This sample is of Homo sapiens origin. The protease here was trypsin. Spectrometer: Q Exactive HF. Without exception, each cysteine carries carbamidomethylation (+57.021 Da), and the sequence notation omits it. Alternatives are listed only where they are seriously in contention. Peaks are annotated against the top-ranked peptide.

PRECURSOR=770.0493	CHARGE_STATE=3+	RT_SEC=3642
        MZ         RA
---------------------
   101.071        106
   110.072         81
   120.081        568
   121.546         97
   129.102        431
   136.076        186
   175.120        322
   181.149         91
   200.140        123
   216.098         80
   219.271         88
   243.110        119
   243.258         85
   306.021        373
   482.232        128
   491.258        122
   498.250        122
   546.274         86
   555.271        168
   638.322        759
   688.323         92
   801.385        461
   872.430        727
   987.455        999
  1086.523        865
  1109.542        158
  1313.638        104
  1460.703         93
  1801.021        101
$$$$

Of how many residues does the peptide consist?
The peptide is 21 residues long.

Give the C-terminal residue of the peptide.
Arginine, i.e. R.

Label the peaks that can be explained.
y1 +R = 175.120, y4 +GSY = 482.232, y6 +GV = 638.322, y7 +Y = 801.385, y8 +A = 872.430, y9 +D = 987.455, y10 +V = 1086.523, y12 +NI = 1313.638, b2 +TN = 216.098, b4 +KF = 491.258, b9²⁺ = 498.250, b10 +N = 1109.542, b10²⁺ = 555.271, b10-H2O²⁺ = 546.274, int(QN) = 243.110, imm(Q) = 101.071, imm(F) = 120.081, imm(Y) = 136.076

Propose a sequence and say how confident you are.
TNKFTAGFQNIVDAYGVGSYR (confidence 99%)

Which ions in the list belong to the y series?
y1, y4, y6, y7, y8, y9, y10 and y12.

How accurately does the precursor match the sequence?
Theory gives m/z 770.0501; the error is then -1.0 ppm.

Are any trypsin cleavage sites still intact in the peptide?
The peptide has 1, after K3.